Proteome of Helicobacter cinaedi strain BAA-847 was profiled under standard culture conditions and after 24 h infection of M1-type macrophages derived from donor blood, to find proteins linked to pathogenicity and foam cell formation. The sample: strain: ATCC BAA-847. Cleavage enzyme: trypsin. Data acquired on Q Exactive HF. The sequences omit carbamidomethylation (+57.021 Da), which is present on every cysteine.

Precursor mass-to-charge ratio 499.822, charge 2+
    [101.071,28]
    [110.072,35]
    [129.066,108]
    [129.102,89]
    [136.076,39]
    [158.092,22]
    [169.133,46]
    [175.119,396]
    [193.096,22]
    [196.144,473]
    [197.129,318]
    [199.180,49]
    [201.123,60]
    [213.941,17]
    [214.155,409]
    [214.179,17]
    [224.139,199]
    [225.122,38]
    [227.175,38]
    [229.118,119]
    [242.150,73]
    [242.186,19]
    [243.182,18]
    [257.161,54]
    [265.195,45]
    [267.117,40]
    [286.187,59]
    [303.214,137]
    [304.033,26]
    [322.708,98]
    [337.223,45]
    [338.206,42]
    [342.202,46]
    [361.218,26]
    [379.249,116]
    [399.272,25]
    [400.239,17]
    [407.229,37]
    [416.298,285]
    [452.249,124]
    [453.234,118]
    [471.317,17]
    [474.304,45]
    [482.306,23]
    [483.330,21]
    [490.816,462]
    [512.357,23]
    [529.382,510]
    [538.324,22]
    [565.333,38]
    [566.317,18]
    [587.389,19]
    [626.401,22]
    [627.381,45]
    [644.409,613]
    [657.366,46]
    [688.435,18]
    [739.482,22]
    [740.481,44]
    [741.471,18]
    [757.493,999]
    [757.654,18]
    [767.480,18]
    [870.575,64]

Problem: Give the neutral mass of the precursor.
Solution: M = (m/z − 1.00728) × 2 = 997.629 Da.

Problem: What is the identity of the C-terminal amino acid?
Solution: Arginine (R)

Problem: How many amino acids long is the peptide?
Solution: The peptide has 8 residues.

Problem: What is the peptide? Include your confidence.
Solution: QILDIIKR
Chance of being right: 0.99

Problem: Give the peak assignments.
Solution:
y1+	175.119
y2+	303.214
y3+	416.298
y4+	529.382
y4++	265.195
y5+	644.409
y5++	322.708
y6+	757.493
y6++	379.249
y7+	870.575
b2+	242.150
y1-NH3+	158.092
y2-NH3+	286.187
y3-NH3+	399.272
y4-NH3+	512.357
y5-H2O+	626.401
y5-NH3+	627.381
y6-H2O+	739.482
b2-H2O+	224.139
b2-NH3+	225.122
b3-H2O+	337.223
b3-NH3+	338.206
b4-H2O+	452.249
b4-NH3+	453.234
b5-H2O+	565.333
b5-NH3+	566.317
a1+	101.071
a2+	214.155
prec-H2O++	490.816
internal-IL-CO	199.180
internal-LD-CO	201.123
internal-IL	227.175
internal-LD	229.118
internal-IK	242.186
internal-ILD	342.202